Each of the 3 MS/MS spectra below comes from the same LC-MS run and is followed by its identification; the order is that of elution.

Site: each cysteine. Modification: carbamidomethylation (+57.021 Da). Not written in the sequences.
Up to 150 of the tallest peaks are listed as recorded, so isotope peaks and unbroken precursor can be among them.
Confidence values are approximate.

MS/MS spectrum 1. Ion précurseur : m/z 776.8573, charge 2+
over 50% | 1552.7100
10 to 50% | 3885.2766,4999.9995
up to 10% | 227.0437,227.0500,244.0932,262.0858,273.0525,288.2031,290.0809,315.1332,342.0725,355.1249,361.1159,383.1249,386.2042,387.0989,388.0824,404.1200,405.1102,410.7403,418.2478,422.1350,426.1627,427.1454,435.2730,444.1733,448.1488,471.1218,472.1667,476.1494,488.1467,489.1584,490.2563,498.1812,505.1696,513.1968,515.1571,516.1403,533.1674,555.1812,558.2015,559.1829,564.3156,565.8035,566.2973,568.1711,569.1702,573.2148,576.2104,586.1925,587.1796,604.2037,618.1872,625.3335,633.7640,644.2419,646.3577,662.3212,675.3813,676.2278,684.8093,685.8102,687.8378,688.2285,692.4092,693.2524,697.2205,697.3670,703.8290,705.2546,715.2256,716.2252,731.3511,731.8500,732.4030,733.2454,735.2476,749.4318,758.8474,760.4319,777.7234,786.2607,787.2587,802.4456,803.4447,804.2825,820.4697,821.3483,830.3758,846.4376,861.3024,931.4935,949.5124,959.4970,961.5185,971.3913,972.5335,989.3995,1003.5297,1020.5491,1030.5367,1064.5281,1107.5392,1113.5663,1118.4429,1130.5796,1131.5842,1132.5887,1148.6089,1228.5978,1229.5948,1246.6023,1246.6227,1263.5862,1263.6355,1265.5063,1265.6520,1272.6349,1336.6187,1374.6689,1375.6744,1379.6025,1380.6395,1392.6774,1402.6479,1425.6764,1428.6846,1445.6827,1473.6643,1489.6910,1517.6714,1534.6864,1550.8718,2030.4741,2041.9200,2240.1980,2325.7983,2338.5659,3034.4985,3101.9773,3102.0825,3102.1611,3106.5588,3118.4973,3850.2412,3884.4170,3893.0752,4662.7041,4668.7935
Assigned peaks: 288.2031 = y2; 435.2730 = y3; 564.3156 = y4; 692.4092 = y5; 749.4318 = y6; 820.4697 = y7; 410.7403 = y7²⁺; 949.5124 = y8; 1020.5491 = y9; 1148.6089 = y10; 1263.6355 = y11; 1392.6774 = y12; 290.0809 = b2; 405.1102 = b3; 533.1674 = b4; 604.2037 = b5; 733.2454 = b6; 804.2825 = b7; 861.3024 = b8; 989.3995 = b9; 1118.4429 = b10; 1265.5063 = b11; 418.2478 = y3-NH3; 675.3813 = y5-NH3; 732.4030 = y6-NH3; 931.4935 = y8-H2O; 1003.5297 = y9-NH3; 1131.5842 = y10-NH3; 565.8035 = y10-H2O²⁺; 566.2973 = y10-NH3²⁺; 1246.6023 = y11-NH3; 1374.6689 = y12-H2O; 687.8378 = y12-H2O²⁺; 387.0989 = b3-H2O; 515.1571 = b4-H2O; 516.1403 = b4-NH3; 586.1925 = b5-H2O; 587.1796 = b5-NH3; 971.3913 = b9-H2O; 262.0858 = a2; 505.1696 = a4; 576.2104 = a5; 705.2546 = a6; 1552.7100 = precursor; 315.1332 = int. DQA; 386.2042 = int. EAGK; 444.1733 = int. EDQA; 1132.5887 = y10-NH3 iso1; 1375.6744 = y12-H2O iso1
Peptide candidates:
  CEDQAEAGKEFLR | confident, 99%
Molecular formula: C64H101N19O24S; Mass error: +0.8 ppm

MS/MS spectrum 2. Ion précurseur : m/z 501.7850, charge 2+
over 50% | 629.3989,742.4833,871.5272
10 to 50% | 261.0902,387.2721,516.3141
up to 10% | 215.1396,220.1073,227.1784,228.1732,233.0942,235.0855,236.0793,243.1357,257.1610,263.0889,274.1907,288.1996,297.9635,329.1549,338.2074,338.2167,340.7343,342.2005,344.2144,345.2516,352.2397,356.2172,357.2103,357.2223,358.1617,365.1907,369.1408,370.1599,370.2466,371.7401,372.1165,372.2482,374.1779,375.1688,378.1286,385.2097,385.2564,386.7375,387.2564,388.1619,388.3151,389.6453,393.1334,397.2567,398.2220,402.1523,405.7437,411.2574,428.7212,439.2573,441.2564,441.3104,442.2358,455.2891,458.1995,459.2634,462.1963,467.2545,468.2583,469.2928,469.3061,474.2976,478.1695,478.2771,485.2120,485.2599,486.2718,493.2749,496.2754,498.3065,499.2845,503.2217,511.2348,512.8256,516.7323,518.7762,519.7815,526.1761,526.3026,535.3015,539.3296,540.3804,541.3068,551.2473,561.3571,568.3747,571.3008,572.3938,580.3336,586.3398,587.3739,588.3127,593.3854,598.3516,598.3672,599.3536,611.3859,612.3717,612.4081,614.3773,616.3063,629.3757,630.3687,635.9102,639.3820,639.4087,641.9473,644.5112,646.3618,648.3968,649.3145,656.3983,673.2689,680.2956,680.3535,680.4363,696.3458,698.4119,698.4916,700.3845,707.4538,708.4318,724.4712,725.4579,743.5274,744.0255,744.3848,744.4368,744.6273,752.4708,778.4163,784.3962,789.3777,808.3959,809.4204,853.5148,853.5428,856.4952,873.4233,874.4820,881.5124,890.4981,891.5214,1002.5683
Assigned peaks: 274.1907 = y2; 387.2721 = y3; 516.3141 = y4; 629.3989 = y5; 742.4833 = y6; 871.5272 = y7; 261.0902 = b2; 374.1779 = b3; 616.3063 = b5; 257.1610 = y2-NH3; 370.2466 = y3-NH3; 498.3065 = y4-H2O; 499.2845 = y4-NH3; 611.3859 = y5-H2O; 612.3717 = y5-NH3; 724.4712 = y6-H2O; 725.4579 = y6-NH3; 853.5148 = y7-H2O; 233.0942 = a2; 493.2749 = precursor-NH3²⁺; 1002.5683 = precursor; 215.1396 = int. EL-CO; 243.1357 = int. EL; 338.2074 = int. ELL-H2O; 342.2005 = int. EIV; 356.2172 = int. ELL; 455.2891 = int. LEIV; 469.3061 = int. LLEI; 485.2599 = int. ELLE; 357.2223 = int. ELL iso1
Peptide candidates:
  MELLEIVR | confident, 99%
Molecular formula: C44H79N11O13S; Mass error: -2.5 ppm

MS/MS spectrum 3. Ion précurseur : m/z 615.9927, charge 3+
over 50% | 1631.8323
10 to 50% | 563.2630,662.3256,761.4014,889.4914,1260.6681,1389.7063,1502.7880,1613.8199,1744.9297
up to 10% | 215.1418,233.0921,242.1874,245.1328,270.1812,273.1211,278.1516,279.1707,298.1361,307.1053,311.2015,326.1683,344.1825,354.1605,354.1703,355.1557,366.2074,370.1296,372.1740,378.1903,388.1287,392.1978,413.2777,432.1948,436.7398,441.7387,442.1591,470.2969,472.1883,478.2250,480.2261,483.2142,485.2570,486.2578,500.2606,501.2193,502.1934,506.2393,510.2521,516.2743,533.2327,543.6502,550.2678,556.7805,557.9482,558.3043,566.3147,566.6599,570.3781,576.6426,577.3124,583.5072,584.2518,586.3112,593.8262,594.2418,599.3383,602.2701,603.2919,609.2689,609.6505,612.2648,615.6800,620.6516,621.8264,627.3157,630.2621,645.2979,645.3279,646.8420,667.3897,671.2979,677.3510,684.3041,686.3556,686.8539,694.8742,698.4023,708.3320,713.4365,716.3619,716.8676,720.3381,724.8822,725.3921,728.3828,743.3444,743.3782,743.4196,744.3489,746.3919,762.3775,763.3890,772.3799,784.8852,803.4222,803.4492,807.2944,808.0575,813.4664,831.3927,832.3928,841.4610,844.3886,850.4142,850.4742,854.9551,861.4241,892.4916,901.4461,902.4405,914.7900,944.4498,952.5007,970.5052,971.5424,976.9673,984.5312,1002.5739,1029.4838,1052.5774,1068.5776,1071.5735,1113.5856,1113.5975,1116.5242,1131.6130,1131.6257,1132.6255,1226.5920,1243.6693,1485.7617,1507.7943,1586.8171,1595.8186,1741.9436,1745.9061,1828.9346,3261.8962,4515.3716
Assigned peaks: 278.1516 = y2; 392.1978 = y3; 506.2393 = y4; 563.2630 = y5; 662.3256 = y6; 761.4014 = y7; 889.4914 = y8; 1002.5739 = y9; 1131.6130 = y10; 566.3147 = y10²⁺; 1260.6681 = y11; 1389.7063 = y12; 1502.7880 = y13; 1631.8323 = y14; 1744.9297 = y15; 215.1418 = b2; 344.1825 = b3; 586.3112 = b5; 844.3886 = b7; 645.2979 = y6-NH3; 436.7398 = y8-NH3²⁺; 1113.5975 = y10-H2O; 621.8264 = y11-H2O²⁺; 686.3556 = y12-H2O²⁺; 1485.7617 = y13-NH3; 743.3782 = y13-NH3²⁺; 1613.8199 = y14-H2O; 326.1683 = b3-H2O; 242.1874 = int. LK; 372.1740 = int. ELE; 470.2969 = int. ELKV; 501.2193 = int. ELEE; 686.8539 = y12-H2O²⁺ iso1
Peptide candidates:
  TLELEEELKVVGNNMK | confident, 99%
Molecular formula: C79H136N20O28S; Mass error: +0.5 ppm

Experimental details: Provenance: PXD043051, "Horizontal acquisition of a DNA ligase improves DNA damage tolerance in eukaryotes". Sample organism: Adineta vaga. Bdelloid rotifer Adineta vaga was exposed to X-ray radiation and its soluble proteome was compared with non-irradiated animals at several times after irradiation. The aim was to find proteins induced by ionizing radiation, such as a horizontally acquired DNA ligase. The sample: material: whole animal soluble protein extract. Protease: trypsin. Data were collected on timsTOF Pro.